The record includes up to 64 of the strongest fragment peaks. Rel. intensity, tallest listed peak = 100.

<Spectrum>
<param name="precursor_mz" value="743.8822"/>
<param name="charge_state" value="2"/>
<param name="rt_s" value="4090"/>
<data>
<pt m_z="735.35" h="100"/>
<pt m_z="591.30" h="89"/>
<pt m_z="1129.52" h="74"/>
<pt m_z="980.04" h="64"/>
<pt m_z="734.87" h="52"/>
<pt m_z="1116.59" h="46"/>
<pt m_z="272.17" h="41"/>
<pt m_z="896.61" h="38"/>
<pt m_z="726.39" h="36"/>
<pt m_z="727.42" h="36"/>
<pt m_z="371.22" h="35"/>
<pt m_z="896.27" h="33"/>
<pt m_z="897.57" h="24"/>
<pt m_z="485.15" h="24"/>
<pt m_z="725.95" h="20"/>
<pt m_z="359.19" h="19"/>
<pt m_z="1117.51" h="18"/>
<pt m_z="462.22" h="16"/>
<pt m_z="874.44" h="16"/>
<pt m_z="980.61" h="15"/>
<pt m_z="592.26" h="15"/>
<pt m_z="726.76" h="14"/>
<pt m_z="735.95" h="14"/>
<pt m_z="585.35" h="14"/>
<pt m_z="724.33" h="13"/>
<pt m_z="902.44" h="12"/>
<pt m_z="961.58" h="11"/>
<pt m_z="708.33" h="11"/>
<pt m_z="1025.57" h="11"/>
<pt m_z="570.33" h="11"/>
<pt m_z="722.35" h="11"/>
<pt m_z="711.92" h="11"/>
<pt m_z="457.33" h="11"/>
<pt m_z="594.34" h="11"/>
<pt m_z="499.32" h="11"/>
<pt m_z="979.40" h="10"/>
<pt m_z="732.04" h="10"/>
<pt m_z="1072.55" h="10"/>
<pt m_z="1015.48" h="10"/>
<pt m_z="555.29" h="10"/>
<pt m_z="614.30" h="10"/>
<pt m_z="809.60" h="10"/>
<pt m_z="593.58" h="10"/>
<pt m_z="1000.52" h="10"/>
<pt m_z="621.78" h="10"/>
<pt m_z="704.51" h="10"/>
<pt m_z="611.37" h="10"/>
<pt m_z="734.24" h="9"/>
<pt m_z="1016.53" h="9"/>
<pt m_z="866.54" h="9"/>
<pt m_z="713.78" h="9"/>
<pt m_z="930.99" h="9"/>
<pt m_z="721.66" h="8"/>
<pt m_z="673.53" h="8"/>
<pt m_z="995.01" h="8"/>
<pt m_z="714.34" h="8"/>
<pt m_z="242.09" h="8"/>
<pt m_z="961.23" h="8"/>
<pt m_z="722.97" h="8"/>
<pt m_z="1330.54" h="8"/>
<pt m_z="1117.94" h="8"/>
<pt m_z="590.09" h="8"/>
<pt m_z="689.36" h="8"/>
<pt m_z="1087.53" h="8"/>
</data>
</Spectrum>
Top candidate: RVDTLPVDETWR
Probability: 99%
Next best: n/a
Calculated monoisotopic mass: 1485.7576 Da; Intensity explained: 36%; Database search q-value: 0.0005; Neutral mass: 1485.750 Da; Residues whose order the peaks leave open: V2-D3, P6-D8, T10-R12
Fragment annotation: {"462.22": "y3", "591.30": "y4", "902.44": "y7", "1015.48": "y8", "1116.59": "y9", "1330.54": "y11", "371.22": "b3", "585.35": "b5", "896.61": "b8", "1025.57": "b9", "689.36": "y5-NH3", "735.35": "p-H2O^2+", "592.26": "y4 isotope", "897.57": "b8 isotope", "1117.51": "y9 isotope"}

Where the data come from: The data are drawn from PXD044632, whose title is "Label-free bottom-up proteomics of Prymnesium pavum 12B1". Source organism: Prymnesium parvum. Experimental condition: strain: 12B1; material: lyophilized cell pellet; extract: tryptic peptides (urea/SDS lysate). Cleavage enzyme: trypsin. Spectra were recorded on Orbitrap Fusion using CID fragmentation. Fragments were measured at unit resolution, so match them within 0.5 m/z.